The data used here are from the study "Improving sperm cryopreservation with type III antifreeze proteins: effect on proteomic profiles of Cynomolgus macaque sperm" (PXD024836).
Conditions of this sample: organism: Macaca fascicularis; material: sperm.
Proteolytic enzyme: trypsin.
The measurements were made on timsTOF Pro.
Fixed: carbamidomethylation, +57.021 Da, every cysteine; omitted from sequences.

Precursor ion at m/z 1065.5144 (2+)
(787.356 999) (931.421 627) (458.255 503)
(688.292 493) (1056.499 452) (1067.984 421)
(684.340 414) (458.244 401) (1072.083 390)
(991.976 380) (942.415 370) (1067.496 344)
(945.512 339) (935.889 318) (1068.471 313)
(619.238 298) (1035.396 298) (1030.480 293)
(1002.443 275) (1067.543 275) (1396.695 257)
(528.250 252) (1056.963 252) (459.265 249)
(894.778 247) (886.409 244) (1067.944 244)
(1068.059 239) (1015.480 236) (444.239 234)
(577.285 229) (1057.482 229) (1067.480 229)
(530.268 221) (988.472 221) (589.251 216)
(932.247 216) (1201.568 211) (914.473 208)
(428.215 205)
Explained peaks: 458.244 internal CVVV | 458.255 y_4 | 688.292 b_6 | 787.356 b_7 | 931.421 y_8 | 1056.499 p-H2O^2 | 1396.695 b_13-H2O
First choice: TPEVTCVVVDVSQEEPDVK, low